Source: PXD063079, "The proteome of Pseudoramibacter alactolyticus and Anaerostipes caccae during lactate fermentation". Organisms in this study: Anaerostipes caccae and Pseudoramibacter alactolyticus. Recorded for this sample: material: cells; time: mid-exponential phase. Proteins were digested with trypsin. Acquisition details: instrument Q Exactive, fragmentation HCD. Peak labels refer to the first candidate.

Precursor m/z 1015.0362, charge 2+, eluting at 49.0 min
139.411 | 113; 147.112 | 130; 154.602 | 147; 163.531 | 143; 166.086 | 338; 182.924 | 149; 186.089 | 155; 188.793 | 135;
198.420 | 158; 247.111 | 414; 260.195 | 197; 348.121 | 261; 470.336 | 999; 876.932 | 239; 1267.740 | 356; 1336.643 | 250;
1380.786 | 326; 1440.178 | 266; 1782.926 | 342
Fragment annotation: 147.112 [y1] | 247.111 [b2] | 260.195 [y2] | 348.121 [M[+15.9949]AE internal] | 470.336 [y4] | 1267.740 [y11] | 1380.786 [y12] | 1782.926 [y16]
Shortlist:
#1 VM[+15.9949]AEDSLDLNVQEVPIIK - probable
PTMs: oxidation on M2
Error: +6.4 ppm
Matched intensity: 59%
Cleavages seen: 6 of 17
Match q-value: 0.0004
Observed mass: 2028.058 Da
Order taken from the database: V1-M2, A3-S6, D8-V14, P15-I16